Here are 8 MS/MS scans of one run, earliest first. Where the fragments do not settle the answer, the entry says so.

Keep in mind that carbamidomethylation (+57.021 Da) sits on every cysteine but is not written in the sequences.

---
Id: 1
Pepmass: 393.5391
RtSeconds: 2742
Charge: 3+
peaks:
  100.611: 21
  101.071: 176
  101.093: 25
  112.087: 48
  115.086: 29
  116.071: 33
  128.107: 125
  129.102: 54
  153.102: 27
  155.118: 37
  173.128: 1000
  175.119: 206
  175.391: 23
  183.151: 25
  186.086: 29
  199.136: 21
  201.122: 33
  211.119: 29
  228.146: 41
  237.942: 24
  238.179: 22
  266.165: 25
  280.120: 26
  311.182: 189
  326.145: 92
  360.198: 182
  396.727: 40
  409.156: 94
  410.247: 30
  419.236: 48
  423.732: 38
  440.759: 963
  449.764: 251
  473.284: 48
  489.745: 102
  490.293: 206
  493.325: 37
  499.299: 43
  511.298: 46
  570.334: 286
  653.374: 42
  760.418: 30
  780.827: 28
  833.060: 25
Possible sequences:
- TVART(ph)PLGQR: secure
Theoretical neutral mass: 1177.5969 Da
Source protein: Serine/arginine repetitive matrix protein 2 (SRRM2, Q9UQ35)
Precursor neutral mass: 1177.595 Da
Annotation: 173.128 a2, 440.759 y8-H3PO4 2+, 570.334 y5, 175.119 y1, 490.293 y9-H3PO4 2+, 360.198 y3, 101.071 imm(Q), 489.745 y8 2+, 409.156 internal ART(ph), 112.087 imm(R-NH3), 473.284 y4, 511.298 b5-H3PO4, 653.374 y6-H3PO4, 228.146 internal AR, 201.122 b2, 410.247 b4-H2O, 186.086 internal GQ

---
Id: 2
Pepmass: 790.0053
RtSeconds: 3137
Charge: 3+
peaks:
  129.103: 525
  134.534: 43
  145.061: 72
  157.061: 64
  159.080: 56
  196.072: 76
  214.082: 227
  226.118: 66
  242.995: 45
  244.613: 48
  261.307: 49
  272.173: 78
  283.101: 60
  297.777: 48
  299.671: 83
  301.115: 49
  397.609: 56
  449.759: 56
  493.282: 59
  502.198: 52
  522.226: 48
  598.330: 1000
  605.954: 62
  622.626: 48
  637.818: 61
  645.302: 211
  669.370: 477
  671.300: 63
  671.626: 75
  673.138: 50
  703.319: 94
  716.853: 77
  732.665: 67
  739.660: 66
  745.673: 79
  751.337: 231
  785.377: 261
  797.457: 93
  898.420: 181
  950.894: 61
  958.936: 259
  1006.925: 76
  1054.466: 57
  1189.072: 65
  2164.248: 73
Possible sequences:
- GSSSSS(ph)PEHSASSDSTKAPQTPR: uncertain
- GSS(ph)SSSPEHSASSDSTKAPQTPR: outside chance
- GSSS(ph)SSPEHSASSDSTKAPQTPR: outside chance
- GSSSS(ph)SPEHSASSDSTKAPQTPR: outside chance
Same sequence; the site is what is uncertain.
Source protein: Ubiquitin carboxyl-terminal hydrolase 36 (USP36, Q9P275)
Precursor neutral mass: 2366.994 Da
Annotation for the leading candidate: 598.330 y5, 669.370 y6, 785.377 y15 2+, 214.082 b3-H2O, 898.420 y17 2+, 797.457 y7, 299.671 y5 2+, 272.173 y2, 716.853 y14 2+, 145.061 b2, 226.118 internal PQ, 637.818 y12 2+, 493.282 y9 2+, 449.759 y8 2+, 301.115 b4-H2O

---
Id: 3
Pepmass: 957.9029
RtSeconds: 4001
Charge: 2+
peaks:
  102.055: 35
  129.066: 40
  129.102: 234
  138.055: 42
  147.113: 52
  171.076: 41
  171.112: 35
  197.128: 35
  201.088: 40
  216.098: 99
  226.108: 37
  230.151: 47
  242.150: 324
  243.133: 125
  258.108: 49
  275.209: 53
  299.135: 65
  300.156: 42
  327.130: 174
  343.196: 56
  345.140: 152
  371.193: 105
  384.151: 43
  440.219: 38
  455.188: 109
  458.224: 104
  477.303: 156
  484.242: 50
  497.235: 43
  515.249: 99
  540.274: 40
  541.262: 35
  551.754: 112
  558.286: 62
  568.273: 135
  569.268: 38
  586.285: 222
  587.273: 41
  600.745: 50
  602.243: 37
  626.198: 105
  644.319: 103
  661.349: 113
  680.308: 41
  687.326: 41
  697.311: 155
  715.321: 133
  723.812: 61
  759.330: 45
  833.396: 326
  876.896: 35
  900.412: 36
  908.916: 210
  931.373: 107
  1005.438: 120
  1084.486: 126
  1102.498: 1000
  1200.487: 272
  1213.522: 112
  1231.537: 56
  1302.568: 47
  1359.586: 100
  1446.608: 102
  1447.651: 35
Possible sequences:
- AGLESGAEPGDGDS(ph)DTTKK: probable
Theoretical neutral mass: 1913.7892 Da
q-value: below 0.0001
Source protein: H/ACA ribonucleoprotein complex subunit DKC1 (DKC1, O60832)
Precursor neutral mass: 1913.791 Da
Annotation: 1102.498 y11-H3PO4, 833.396 y8-H3PO4, 242.150 b3, 1200.487 y11, 129.102 y1-H2O, 586.285 b7, 908.916 p-H3PO4 2+, 327.130 internal PGDG, 477.303 y4, 697.311 b8-H2O, 345.140 internal ESGA, 568.273 b7-H2O, 715.321 b8, 243.133 internal LE, 661.349 y6-H3PO4, 551.754 y11-H3PO4 2+, 931.373 y8, 371.193 b4, 458.224 b5, 216.098 internal SGA, 515.249 b6, 558.286 a7, 1231.537 y12-H3PO4, 343.196 a4, 275.209 y2, 147.113 y1, 600.745 y11 2+, 258.108 internal GAE, 230.151 internal TK, 759.330 y6, 497.235 b6-H2O, 300.156 internal GLE, 680.308 y14-H3PO4 2+, 201.088 internal AE, 129.066 b2, 440.219 b5-H2O, 171.112 internal GL, 102.055 imm(E)

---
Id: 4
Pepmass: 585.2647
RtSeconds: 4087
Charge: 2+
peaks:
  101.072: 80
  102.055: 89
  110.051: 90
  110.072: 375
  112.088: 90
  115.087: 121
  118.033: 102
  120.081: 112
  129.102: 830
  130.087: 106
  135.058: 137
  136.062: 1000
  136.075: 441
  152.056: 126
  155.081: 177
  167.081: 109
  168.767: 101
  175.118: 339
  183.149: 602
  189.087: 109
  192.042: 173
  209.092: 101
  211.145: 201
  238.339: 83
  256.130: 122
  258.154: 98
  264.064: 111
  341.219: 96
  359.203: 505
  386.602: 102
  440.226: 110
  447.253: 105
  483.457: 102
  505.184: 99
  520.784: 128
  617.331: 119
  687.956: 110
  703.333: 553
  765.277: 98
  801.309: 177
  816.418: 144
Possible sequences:
- TGPLSTSS(ph)PSR: uncertain
- TGPLSTS(ph)SPSR: outside chance
- TGPLS(ph)TSSPSR: outside chance
- TGPLST(ph)SSPSR: outside chance
Same sequence; the site is what is uncertain.
Source protein: Structure-specific endonuclease subunit SLX4 (SLX4, Q8IY92)
Precursor neutral mass: 1168.515 Da
Annotation for the leading candidate: 703.333 y7-H3PO4, 359.203 y3, 175.118 y1, 801.309 y7, 816.418 y8-H3PO4, 256.130 b3, 112.088 imm(R-NH3)

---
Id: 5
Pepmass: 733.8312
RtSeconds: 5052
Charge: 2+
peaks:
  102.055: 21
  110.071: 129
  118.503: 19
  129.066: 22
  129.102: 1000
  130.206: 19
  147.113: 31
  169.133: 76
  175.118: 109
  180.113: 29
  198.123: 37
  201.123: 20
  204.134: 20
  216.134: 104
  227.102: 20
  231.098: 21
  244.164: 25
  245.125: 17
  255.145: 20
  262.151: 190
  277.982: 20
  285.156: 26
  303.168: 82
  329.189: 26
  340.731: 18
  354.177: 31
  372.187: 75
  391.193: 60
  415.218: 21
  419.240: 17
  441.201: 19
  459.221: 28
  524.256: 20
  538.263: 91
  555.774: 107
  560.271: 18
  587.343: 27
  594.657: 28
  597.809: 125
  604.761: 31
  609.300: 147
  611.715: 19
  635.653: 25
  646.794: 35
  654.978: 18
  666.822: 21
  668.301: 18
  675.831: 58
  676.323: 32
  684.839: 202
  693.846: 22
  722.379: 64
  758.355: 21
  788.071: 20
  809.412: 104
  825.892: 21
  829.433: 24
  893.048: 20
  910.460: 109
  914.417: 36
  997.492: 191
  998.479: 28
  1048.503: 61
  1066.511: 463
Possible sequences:
- SSKS(ph)STSLAFESR: secure
Theoretical neutral mass: 1465.6450 Da
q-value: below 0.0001
Source protein: Cytospin-B (SPECC1, Q5M775)
Precursor neutral mass: 1465.648 Da
Annotation: 1066.511 y10-H3PO4, 684.839 p-H3PO4 2+, 997.492 y9, 262.151 y2, 609.300 y5, 597.809 y11-H3PO4 2+, 910.460 y8, 175.118 y1, 216.134 internal SK, 809.412 y7, 538.263 y4, 303.168 b3, 372.187 b4-H3PO4, 722.379 y6, 391.193 y3, 198.123 internal SK-H2O, 646.794 y11 2+, 459.221 b5-H3PO4, 285.156 b3-H2O, 102.055 imm(E), 201.123 internal SL, 560.271 b6-H3PO4, 245.125 y2-NH3

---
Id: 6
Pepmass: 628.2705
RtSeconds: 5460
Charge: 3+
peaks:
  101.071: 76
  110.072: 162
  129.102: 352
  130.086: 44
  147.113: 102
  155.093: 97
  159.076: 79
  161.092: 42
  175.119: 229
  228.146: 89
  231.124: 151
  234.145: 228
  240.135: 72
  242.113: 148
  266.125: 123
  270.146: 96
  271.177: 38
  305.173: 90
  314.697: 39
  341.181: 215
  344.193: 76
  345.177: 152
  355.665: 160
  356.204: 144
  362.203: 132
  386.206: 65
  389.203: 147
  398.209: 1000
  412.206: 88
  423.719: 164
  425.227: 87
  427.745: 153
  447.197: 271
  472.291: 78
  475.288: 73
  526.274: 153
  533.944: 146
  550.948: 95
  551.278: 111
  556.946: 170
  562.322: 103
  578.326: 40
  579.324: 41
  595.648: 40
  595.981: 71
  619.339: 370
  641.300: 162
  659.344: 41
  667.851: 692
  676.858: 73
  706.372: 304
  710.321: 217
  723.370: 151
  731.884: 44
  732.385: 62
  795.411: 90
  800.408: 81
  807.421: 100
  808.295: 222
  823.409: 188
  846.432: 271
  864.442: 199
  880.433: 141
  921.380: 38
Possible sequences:
- RAQS(ph)TDS(ph)LGTSGSLQSK: favoured
- RAQST(ph)DS(ph)LGTSGSLQSK: outside chance
Same sequence; the site is what is uncertain.
Source protein: Rab GTPase-binding effector protein 1 (RABEP1, Q15276)
Precursor neutral mass: 1881.790 Da
Annotation for the leading candidate: 619.339 y6, 129.102 y1-H2O, 706.372 y7, 846.432 y9-H2O, 234.145 y2, 808.295 b7-H3PO4, 864.442 y9, 423.719 y9-H2O 2+, 641.300 b6-H3PO4, 526.274 b5-H3PO4, 345.177 y3-NH3, 356.204 b3, 362.203 y3, 562.322 y5, 147.113 y1, 807.421 y8, 228.146 b2, 425.227 b4-H3PO4, 101.071 imm(Q), 344.193 y3-H2O, 475.288 y4, 386.206 internal GSLQ, 130.086 y1-NH3, 921.380 b8-H3PO4

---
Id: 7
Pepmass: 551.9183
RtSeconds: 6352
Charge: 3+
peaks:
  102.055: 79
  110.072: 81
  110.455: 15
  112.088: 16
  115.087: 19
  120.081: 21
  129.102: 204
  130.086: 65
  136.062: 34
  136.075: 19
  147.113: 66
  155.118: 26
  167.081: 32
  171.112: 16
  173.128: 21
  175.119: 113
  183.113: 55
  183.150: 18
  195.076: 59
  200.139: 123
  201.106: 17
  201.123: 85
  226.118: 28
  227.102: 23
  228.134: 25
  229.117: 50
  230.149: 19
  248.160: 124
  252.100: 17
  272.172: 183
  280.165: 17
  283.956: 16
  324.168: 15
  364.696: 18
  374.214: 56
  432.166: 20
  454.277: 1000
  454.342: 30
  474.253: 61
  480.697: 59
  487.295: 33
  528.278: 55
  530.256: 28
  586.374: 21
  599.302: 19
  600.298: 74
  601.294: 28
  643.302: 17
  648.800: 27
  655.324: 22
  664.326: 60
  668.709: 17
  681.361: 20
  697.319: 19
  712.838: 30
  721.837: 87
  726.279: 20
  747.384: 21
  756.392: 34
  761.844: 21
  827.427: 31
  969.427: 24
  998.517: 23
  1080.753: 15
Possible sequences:
- LDIREEAEGS(ph)PETK: secure
Theoretical neutral mass: 1652.7295 Da
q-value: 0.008
Source protein: Rho GTPase-activating protein 30 (ARHGAP30, Q7Z6I6)
Precursor neutral mass: 1652.733 Da
Annotation: 129.102 y1-H2O, 248.160 y2, 721.837 y13-H3PO4 2+, 201.123 a2, 102.055 imm(E), 600.298 y6-H3PO4, 147.113 y1, 130.086 y1-NH3, 474.253 y4, 664.326 y12-H3PO4 2+, 528.278 internal IREE, 229.117 b2, 756.392 b6, 827.427 b7, 230.149 y2-H2O, 112.088 imm(R-NH3)

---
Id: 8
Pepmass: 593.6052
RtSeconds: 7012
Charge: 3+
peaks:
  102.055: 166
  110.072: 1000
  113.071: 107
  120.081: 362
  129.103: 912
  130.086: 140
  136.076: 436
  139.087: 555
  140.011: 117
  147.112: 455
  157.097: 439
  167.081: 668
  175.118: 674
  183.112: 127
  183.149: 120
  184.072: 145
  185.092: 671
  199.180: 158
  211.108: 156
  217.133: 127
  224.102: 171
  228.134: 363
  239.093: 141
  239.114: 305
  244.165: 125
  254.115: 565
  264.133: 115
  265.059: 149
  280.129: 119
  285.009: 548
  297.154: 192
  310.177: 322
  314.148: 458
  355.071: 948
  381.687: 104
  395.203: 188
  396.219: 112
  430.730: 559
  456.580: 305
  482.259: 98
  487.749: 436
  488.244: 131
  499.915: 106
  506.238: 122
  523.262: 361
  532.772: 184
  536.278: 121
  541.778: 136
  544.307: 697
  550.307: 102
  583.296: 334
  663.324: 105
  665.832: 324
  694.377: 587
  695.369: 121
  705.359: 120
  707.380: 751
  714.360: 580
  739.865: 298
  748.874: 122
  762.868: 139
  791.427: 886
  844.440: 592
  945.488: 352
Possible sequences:
- SPS(ph)PFTHTHLAQGYR: probable
Theoretical neutral mass: 1777.7937 Da
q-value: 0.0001
Source protein: Breast cancer type 1 susceptibility protein (BRCA1, P38398)
Precursor neutral mass: 1777.794 Da
Annotation: 110.072 imm(H), 707.380 y6, 175.118 y1, 185.092 b2, 167.081 b2-H2O, 844.440 y7, 714.360 y12 2+, 254.115 b3-H3PO4, 157.097 a2, 136.076 imm(Y), 120.081 imm(F), 523.262 y4, 945.488 y8, 583.296 y10-H2O 2+, 665.832 y11 2+, 239.114 internal TH, 395.203 y3, 532.772 y9-H2O 2+, 265.059 internal PS(ph), 541.778 y9 2+, 748.874 y13-H3PO4 2+, 506.238 y4-NH3, 705.359 y12-H2O 2+

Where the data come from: Source organism: Homo sapiens. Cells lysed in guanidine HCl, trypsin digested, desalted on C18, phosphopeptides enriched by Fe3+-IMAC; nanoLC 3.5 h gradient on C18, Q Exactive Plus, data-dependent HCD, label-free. Recorded for this sample: health: multiple myeloma; strain: AMO-1; extract: phosphopeptide enrichment (Fe3+-IMAC). Proteins were cut into peptides with trypsin. Instrument: Q Exactive Plus; fragmentation: HCD.